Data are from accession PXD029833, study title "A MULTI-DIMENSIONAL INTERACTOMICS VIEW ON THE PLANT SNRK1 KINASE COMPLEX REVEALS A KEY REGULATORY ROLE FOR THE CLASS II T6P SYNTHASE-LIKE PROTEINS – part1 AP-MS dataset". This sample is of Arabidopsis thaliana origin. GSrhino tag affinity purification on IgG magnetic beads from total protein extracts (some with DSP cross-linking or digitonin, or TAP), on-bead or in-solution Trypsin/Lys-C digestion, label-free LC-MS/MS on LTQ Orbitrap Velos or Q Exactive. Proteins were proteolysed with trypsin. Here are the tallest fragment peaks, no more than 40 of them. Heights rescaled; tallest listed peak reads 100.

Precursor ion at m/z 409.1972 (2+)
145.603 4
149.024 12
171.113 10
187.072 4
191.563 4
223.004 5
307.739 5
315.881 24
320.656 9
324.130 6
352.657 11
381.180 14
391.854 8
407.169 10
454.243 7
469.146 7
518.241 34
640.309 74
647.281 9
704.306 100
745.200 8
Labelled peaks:
ion	m/z
y3	381.180
y4	518.241
y5	647.281
y6	704.306
y6(2+)	352.657
b2	171.113
y4-CH4SO	454.243
y6-CH4SO	640.309
y6-CH4SO(2+)	320.656
int GE	187.072
int GEH	324.130
Plausible peptides:
- IGEHM[Oxidation]SK, probability 0.99
Molecular formula: C33H56N10O12S | Mass error: -0.2 ppm | Explained intensity: 76% | Precursor neutral mass: 816.380 Da